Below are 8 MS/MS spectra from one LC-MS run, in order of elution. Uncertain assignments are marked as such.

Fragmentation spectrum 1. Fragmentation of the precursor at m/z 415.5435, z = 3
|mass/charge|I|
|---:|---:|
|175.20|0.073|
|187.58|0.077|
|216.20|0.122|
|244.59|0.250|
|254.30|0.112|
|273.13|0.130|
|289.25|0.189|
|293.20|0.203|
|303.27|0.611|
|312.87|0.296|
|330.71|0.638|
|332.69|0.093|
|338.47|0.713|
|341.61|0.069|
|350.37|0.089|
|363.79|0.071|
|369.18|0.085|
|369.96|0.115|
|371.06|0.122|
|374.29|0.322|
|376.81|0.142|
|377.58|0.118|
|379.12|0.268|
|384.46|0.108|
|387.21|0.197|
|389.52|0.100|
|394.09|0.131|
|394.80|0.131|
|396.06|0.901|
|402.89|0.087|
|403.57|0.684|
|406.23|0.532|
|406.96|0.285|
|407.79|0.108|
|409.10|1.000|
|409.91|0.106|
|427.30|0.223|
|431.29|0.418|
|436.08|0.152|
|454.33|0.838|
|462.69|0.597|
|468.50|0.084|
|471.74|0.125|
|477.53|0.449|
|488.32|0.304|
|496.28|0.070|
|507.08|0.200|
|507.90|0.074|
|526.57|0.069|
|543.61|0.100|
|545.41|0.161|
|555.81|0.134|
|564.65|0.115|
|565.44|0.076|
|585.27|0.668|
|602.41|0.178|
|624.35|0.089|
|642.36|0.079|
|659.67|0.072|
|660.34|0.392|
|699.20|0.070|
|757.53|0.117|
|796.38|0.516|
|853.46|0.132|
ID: RPTVMN(deam)GGGAQR
How sure: near certain, 99%
Modified residues: deamidation on N6
Cleavages seen: 9 of 11
Neutral mass: 1243.609 Da
What each peak is: {"175.20": "y1", "187.58": "y3(2+)", "216.20": "y4(2+)", "254.30": "b2", "273.13": "y6(2+)", "293.20": "b5(2+)", "303.27": "y2", "330.71": "y7(2+)", "374.29": "y3", "396.06": "y8(2+)", "427.30": "b9-H2O(2+)", "431.29": "y4", "454.33": "b4", "471.74": "b10(2+)", "488.32": "y5", "496.28": "y10(2+)", "585.27": "b5", "660.34": "y7", "757.53": "b7", "853.46": "b9-H2O"}

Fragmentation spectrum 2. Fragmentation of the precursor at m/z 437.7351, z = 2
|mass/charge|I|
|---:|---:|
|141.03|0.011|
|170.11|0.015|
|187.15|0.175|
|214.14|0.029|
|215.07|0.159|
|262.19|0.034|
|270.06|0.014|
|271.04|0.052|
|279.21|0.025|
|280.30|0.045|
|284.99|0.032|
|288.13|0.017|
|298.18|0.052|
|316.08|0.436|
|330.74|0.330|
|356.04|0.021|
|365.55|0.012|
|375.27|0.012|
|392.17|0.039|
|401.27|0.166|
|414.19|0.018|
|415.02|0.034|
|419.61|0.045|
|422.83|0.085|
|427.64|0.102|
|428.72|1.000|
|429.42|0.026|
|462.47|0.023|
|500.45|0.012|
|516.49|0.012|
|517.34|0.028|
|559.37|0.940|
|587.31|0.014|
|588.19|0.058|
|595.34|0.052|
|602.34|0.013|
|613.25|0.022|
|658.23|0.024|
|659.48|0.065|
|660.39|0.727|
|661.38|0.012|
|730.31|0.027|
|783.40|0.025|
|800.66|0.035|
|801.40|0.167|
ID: N(deam)VTPSISR
How sure: near certain, 98%
Modified residues: deamidation on N1
Cleavages seen: 4 of 7
Neutral mass: 873.456 Da
What each peak is: {"187.15": "a2", "215.07": "b2", "262.19": "y2", "280.30": "y5(2+)", "288.13": "a3", "298.18": "b3-H2O", "316.08": "b3", "330.74": "y6(2+)", "375.27": "y3", "428.72": "precursor-H2O(2+)", "559.37": "y5", "595.34": "b6-H2O", "613.25": "b6", "660.39": "y6", "661.38": "y6+i"}

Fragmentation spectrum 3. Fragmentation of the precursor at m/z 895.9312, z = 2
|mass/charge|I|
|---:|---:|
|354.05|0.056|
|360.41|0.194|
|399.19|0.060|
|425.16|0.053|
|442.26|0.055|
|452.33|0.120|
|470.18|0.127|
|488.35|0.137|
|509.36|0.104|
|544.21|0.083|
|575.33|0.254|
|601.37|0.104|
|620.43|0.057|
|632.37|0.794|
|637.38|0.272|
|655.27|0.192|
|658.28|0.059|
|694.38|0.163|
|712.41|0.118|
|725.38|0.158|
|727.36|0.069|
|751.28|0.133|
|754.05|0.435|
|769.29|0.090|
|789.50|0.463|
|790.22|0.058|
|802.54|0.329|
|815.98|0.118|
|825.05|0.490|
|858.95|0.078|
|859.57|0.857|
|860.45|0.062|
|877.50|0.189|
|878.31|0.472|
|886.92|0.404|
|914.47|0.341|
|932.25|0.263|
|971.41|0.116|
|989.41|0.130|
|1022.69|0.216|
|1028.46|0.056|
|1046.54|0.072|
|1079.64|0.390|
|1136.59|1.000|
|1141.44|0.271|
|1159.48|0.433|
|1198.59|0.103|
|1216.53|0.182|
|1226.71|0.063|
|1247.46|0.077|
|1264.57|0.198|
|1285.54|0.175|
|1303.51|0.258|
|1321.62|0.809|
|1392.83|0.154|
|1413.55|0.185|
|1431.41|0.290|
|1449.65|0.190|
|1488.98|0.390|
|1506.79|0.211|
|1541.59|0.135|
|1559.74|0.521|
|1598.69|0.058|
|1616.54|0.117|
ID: AAAAGGAGQGGYGGLGSQGAGR
How sure: near certain, 99%
Modified residues: none
Cleavages seen: 19 of 21
Neutral mass: 1789.848 Da
Specificity: one end was not made by the enzyme
What each peak is: {"360.41": "y4", "399.19": "b6", "442.26": "a7", "452.33": "b7-H2O", "470.18": "b7", "488.35": "y5", "509.36": "b8-H2O", "575.33": "y6", "632.37": "y7", "637.38": "b9-H2O", "655.27": "b9", "694.38": "b10-H2O", "712.41": "b10", "725.38": "y17(2+)", "727.36": "y8-H2O", "751.28": "b11-H2O", "754.05": "y18(2+)", "769.29": "b11", "789.50": "y19(2+)", "802.54": "y9", "815.98": "y20-H2O(2+)", "825.05": "y20(2+)", "859.57": "y10", "886.92": "precursor-H2O(2+)", "914.47": "b12-H2O", "932.25": "b12", "971.41": "b13-H2O", "989.41": "b13", "1022.69": "y11", "1028.46": "b14-H2O", "1046.54": "b14", "1079.64": "y12", "1136.59": "y13", "1141.44": "b15-H2O", "1159.48": "b15", "1198.59": "b16-H2O", "1216.53": "b16", "1247.46": "y14-NH3", "1264.57": "y14", "1285.54": "b17-H2O", "1303.51": "b17", "1321.62": "y15", "1392.83": "y16", "1449.65": "y17", "1506.79": "y18", "1559.74": "b20", "1598.69": "b21-H2O", "1616.54": "b21"}

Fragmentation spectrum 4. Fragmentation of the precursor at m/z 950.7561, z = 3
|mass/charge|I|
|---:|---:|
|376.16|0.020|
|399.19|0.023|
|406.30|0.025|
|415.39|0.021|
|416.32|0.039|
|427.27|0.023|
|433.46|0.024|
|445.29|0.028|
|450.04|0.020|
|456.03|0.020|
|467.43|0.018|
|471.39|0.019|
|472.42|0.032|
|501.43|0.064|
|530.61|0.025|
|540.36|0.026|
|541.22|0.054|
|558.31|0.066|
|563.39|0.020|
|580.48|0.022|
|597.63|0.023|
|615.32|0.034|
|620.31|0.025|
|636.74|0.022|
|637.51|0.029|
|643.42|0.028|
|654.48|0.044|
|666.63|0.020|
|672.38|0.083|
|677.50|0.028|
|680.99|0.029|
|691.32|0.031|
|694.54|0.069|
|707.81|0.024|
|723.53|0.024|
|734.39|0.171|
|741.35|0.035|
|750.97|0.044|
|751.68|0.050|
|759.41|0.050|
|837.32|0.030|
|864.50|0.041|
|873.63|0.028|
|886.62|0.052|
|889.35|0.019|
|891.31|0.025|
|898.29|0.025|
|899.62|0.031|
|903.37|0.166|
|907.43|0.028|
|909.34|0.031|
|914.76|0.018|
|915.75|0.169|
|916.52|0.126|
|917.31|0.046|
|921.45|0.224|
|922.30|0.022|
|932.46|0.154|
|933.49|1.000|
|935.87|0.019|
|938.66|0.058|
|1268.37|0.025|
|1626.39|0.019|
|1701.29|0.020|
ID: GSDAAAAAADGGRGGYGGLGGGSDAAAAAAADGGR via the M+1 peak
How sure: toss-up, 40%
Alternatives: something else - toss-up, 60%
Neutral mass: 2849.246 Da (M+1 peak)
What each peak is: {"615.32": "b8", "741.35": "y9-H2O", "751.68": "y19(2+)", "759.41": "y9", "915.75": "b12"}

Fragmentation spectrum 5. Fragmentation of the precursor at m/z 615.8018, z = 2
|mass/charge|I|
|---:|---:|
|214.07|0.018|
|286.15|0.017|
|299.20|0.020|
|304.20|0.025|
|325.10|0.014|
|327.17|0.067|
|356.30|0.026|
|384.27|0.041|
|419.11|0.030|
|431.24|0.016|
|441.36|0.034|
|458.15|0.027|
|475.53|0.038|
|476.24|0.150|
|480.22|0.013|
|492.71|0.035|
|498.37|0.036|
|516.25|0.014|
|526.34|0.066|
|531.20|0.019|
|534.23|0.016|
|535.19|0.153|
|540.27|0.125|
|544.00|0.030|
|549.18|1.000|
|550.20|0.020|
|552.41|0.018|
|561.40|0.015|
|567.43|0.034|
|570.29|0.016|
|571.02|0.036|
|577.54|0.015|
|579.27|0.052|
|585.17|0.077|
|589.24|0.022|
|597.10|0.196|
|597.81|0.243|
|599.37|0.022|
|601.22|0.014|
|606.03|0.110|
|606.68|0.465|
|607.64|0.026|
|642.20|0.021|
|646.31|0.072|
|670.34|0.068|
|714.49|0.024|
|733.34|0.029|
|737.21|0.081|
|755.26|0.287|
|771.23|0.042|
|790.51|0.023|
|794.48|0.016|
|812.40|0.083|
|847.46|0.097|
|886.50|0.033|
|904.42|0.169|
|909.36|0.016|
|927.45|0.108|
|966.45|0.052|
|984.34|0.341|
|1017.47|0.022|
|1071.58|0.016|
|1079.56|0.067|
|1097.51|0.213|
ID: GVGLGGGSGLGDGLD
How sure: near certain, 99%
Modified residues: none
Cleavages seen: 12 of 14
Neutral mass: 1229.589 Da
Specificity: one end was not made by the enzyme
What each peak is: {"304.20": "y3", "327.17": "b4", "356.30": "a5", "384.27": "b5", "419.11": "y4", "441.36": "b6", "458.15": "y5-H2O", "476.24": "y5", "498.37": "b7", "567.43": "b8-H2O", "585.17": "b8", "589.24": "y6", "606.68": "precursor-H2O(2+)", "642.20": "b9", "646.31": "y7", "733.34": "y8", "737.21": "b10-H2O", "755.26": "b10", "790.51": "y9", "812.40": "b11", "847.46": "y10", "886.50": "y11-H2O", "904.42": "y11", "927.45": "b12", "966.45": "b13-H2O", "984.34": "b13", "1017.47": "y12", "1079.56": "b14-H2O", "1097.51": "b14"}

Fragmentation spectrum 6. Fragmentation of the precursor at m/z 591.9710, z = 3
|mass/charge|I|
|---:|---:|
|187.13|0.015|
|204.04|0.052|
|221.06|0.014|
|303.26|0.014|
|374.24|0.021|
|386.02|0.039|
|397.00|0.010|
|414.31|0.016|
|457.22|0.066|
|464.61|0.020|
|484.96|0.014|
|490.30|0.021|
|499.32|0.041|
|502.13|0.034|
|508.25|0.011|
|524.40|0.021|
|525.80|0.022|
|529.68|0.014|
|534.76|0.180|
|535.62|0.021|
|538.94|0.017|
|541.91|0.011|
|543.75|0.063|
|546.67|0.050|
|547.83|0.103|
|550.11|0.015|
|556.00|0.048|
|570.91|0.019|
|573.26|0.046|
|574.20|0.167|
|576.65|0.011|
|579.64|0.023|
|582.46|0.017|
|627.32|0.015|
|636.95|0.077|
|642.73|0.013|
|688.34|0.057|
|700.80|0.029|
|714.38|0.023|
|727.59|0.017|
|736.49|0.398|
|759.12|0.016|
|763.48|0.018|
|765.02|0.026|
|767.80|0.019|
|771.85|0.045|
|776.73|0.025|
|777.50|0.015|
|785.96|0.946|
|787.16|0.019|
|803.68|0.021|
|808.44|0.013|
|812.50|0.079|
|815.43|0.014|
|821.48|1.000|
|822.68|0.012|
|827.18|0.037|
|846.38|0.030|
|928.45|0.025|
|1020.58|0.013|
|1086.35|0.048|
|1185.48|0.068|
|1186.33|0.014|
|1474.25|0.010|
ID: ISGGPSSQITSAVSQAVAN
How sure: very likely, 90%
Modified residues: none
Cleavages seen: 10 of 18
Neutral mass: 1772.891 Da
Specificity: one end was not made by the enzyme
What each peak is: {"204.04": "y2", "374.24": "y4", "502.13": "y5", "534.76": "b12-H2O(2+)", "543.75": "b12(2+)", "636.95": "b14(2+)", "688.34": "y7", "700.80": "b15(2+)", "714.38": "b8", "736.49": "b16(2+)", "776.73": "b17-H2O(2+)", "785.96": "b17(2+)", "812.50": "b18-H2O(2+)", "821.48": "b18(2+)", "827.18": "b9", "846.38": "y9", "928.45": "b10", "1086.35": "b12", "1185.48": "b13", "1186.33": "b13+i"}

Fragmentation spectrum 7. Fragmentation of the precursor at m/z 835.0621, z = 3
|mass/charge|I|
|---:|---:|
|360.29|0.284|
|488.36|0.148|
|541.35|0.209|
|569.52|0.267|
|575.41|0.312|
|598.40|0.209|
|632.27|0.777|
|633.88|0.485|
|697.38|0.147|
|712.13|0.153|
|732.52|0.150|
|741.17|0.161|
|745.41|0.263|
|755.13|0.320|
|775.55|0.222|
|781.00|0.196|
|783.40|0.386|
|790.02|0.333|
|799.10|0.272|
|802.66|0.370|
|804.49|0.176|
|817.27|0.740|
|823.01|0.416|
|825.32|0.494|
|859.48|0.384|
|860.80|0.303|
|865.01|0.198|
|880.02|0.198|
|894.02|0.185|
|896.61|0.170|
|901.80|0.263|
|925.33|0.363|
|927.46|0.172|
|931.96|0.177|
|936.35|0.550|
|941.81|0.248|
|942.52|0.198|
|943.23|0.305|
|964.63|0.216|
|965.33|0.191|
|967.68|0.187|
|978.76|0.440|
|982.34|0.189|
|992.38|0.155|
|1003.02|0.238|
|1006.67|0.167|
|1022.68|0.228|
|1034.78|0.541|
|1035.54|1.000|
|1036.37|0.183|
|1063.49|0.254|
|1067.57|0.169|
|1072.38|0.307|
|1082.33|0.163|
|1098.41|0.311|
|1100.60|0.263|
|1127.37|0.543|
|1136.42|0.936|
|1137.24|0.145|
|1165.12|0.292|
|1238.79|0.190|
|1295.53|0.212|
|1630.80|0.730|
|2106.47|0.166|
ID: GPGGESGVAAAAAAAEGGQGGYGGIGGGSAAA
How sure: toss-up, 60%
Alternatives: something else - toss-up, 40%
Neutral mass: 2502.164 Da
What each peak is: {"712.13": "b9", "755.13": "b19(2+)", "783.40": "b10", "894.02": "b22(2+)", "925.33": "b12", "1067.57": "b14", "1127.37": "b29-H2O(2+)", "1136.42": "b29(2+)"}

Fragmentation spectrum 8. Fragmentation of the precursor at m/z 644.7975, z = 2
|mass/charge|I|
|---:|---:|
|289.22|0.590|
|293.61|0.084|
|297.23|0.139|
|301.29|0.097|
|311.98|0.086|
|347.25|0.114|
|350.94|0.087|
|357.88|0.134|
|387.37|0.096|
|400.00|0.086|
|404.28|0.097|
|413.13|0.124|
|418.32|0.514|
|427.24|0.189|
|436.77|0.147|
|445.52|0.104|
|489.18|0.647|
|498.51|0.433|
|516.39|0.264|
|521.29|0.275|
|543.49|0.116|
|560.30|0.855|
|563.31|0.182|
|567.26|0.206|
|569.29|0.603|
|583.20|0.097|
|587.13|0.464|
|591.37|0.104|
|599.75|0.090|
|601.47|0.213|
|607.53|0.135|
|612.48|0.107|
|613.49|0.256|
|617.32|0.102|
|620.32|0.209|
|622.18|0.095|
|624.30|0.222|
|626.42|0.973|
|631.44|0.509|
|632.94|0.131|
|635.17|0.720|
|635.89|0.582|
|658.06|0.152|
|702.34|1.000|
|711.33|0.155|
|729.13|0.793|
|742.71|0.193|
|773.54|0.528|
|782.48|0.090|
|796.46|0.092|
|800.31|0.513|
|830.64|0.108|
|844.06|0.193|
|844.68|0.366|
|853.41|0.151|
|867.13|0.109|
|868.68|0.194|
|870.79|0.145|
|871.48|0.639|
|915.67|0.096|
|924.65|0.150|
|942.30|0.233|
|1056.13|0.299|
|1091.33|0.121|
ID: none found
Neutral mass: 1287.580 Da

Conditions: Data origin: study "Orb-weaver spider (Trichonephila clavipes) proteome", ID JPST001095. Sample origin: Trichonephila clavipes. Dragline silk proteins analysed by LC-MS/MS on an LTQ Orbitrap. The sample: material: dragline silk. Digest: trypsin. These spectra were measured on LTQ Orbitrap. Fragment tolerance: 0.5 m/z.